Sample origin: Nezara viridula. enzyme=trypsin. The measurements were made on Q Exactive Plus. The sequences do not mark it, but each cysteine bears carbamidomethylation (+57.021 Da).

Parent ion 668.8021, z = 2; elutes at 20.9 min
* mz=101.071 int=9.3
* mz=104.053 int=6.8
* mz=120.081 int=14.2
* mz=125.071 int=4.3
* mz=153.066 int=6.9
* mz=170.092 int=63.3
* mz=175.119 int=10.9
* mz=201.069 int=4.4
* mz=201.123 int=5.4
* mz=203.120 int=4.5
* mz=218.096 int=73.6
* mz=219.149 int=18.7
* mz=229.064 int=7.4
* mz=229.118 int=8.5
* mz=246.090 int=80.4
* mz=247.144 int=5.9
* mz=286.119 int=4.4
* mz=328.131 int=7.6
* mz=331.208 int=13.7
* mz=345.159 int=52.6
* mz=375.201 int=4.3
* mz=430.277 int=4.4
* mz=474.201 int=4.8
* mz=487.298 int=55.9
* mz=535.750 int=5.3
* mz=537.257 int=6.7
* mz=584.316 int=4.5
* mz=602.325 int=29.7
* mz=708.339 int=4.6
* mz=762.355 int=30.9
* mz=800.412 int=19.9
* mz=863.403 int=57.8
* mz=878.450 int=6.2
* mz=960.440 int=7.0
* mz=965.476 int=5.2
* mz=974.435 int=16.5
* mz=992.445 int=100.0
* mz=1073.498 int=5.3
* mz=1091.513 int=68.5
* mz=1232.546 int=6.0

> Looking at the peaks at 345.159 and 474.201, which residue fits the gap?
The residue mass of glutamate (E) is 129.043, which matches the gap of 129.042.

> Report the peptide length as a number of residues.
12 residues in total.

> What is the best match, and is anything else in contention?
NMVETCN[Deamidated]GVGVR [secure]

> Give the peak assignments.
104.053 -> immonium M; 175.119 -> y1; 201.123 -> internal VE-28; 218.096 -> a2; 229.064 -> b2-17; 229.118 -> internal VE; 246.090 -> b2; 328.131 -> b3-17; 331.208 -> y3; 345.159 -> b3; 430.277 -> y4; 474.201 -> b4; 487.298 -> y5; 537.257 -> y10-18^2; 602.325 -> y6; 762.355 -> y7; 863.403 -> y8; 974.435 -> y9-18; 992.445 -> y9; 1073.498 -> y10-18; 1091.513 -> y10

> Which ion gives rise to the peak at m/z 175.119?
The signal at m/z 175.119 is annotated y1: the last residue (R), charge 1+.

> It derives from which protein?
Alpha-amylase (NEZAVI_LOCUS2997, A0A9P0EBX9), residues 85 to 96.

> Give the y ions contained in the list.
y1, y3, y4, y5, y6, y7, y8, y9 and y10.